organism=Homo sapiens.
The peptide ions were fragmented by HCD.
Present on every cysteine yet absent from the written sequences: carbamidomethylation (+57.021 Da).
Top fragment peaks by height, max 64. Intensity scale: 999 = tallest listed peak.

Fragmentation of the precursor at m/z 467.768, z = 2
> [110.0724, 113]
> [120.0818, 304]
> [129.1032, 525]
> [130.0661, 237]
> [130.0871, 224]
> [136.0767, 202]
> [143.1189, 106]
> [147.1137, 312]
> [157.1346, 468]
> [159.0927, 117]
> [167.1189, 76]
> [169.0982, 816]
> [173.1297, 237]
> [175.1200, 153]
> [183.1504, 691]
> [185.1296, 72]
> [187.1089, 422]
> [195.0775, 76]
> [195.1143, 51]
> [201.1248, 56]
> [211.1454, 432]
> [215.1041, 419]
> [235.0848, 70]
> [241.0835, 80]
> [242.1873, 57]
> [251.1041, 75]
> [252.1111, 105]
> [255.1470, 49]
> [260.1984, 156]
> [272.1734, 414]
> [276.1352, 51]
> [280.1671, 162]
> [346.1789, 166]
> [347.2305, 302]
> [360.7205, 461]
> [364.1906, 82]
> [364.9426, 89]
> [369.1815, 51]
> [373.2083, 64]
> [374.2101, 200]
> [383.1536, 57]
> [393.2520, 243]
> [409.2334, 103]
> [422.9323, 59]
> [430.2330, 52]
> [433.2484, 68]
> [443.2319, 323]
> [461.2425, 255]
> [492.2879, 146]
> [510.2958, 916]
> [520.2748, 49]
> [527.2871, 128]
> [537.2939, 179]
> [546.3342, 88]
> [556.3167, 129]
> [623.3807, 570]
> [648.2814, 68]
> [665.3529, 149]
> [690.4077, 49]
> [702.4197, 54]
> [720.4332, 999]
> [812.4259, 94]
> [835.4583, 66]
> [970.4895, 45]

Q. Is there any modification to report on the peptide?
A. Nope.

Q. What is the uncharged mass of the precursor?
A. That works out to 933.521 Da: (m/z − 1.00728) × 2.

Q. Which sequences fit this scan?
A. VDPLYSIK (99%)

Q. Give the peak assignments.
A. y1 147.1137, y2 260.1984, y3 347.2305, y4 510.2958, y5 623.3807, y6 720.4332, y6²⁺ 360.7205, y7 835.4583, b2 215.1041, y1-H2O 129.1032, y1-NH3 130.0871, y2-H2O 242.1873, y4-H2O 492.2879, y6-H2O 702.4197, y7-H2O²⁺ 409.2334, a2 187.1089, int. LYS-H2O 346.1789, int. LYS 364.1906, int. PLY 374.2101, int. PLYS 461.2425, immonium Y 136.0767
Apparently also in the isolation window: AIEEGVNHMWTVSAFQQHPR (5+), giving y1 175.1200, b2 185.1296, y2 272.1734, y4 537.2939, y5 665.3529, y6 812.4259, y8 970.4895